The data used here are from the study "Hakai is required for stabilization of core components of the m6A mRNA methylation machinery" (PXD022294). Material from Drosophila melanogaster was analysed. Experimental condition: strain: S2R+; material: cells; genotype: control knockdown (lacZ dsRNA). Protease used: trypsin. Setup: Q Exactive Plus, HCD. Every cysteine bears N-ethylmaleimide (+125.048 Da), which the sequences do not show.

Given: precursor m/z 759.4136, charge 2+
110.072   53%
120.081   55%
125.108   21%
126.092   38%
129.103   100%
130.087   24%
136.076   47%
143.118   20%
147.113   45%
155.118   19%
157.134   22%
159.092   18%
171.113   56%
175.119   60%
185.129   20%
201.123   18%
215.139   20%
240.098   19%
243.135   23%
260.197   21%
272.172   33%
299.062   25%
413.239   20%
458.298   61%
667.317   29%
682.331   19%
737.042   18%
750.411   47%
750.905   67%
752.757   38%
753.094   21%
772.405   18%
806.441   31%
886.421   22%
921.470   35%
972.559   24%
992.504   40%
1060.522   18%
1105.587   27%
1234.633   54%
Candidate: [Acetyl]-KLELADGYQPTLK
Certainty: 0.85
Modifications: acetylation on the N-terminus
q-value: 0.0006
Neutral mass: 1516.813 Da
Order not fixed by the main ion series: G7-Q9, P10-T11
Annotated peaks:
129.103 → y_1-H2O
130.087 → y_1-NH3
136.076 → immonium Y
143.118 → a_1
147.113 → y_1
157.134 → internal LA-CO
171.113 → b_1
185.129 → internal LA
215.139 → internal TL
243.135 → internal LE
260.197 → y_2
413.239 → b_3
458.298 → y_4
750.411 → precursor-H2O²⁺
750.905 → precursor-NH3²⁺
806.441 → y_7
921.470 → y_8
992.504 → y_9
1060.522 → b_9
1105.587 → y_10
1234.633 → y_11